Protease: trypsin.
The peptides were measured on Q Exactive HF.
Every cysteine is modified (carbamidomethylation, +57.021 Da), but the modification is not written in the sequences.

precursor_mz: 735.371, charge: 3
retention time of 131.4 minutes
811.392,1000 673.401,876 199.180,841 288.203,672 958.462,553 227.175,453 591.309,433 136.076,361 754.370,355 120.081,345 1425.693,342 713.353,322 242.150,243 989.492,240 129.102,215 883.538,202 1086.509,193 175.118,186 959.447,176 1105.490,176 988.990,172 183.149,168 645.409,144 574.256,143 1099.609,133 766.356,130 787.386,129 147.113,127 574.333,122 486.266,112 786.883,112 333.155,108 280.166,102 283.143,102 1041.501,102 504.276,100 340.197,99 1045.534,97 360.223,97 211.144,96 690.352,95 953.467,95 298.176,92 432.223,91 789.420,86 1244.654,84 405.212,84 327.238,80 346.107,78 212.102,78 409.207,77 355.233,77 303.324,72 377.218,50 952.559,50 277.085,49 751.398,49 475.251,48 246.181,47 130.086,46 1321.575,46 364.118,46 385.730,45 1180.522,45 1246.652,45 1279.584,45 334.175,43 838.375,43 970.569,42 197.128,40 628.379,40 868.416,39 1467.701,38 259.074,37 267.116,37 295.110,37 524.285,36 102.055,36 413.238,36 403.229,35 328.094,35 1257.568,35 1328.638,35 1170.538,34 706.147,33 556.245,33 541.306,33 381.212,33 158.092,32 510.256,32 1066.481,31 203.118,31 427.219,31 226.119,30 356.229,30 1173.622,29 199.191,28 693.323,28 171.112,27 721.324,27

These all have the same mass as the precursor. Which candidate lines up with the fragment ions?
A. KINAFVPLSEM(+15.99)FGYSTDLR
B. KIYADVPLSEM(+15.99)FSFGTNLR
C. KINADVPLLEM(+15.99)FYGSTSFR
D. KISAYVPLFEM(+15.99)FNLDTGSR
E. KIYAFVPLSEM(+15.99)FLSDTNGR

A
Per candidate, the matched b and y ions number 19 for A, 3 for B, 3 for C, 1 for D and 2 for E.

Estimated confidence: secure
Marked peaks:
imm E 102.055
imm F 120.081
imm Y 136.076
y1-NH3 158.092
y1 175.118
int(PL-CO) 183.149
int(VP) 197.128
int(PL) 211.144
int(EM(+15.99)-H2O) 259.074
int(M(+15.99)F-CO) 267.116
int(EM(+15.99)) 277.085
int(PLS-H2O) 280.166
y2 288.203
int(M(+15.99)F) 295.110
int(PLS) 298.176
int(NAF) 333.155
int(SEM(+15.99)-H2O) 346.107
b3 356.229
int(SEM(+15.99)) 364.118
b7-NH3++ 377.218
b7++ 385.730
y3 403.229
int(PLSE) 427.219
int(NAFV) 432.223
y4-H2O 486.266
y4 504.276
b10-H2O++ 541.306
int(PLSEM(+15.99)) 574.256
b5 574.333
y5 591.309
a6 645.409
b6 673.401
int(PLSEM(+15.99)F) 721.324
y6 754.370
y13++ 766.356
y7 811.392
b8 883.538
b9-H2O 952.559
y8 958.462
b9 970.569
y9-CH4SO 1041.501
b10 1099.609
y9 1105.490
y10-CH4SO 1170.538
b11 1246.652
y11-CH4SO 1257.568
y11 1321.575
y13-CH4SO 1467.701
Likely also present: LIADVGLVGFPNAGK/2 at m/z 735.92, with y1 147.113, b2 227.175, b4 413.238, y7 690.352, y8 789.420, y12 1173.622, y13 1244.654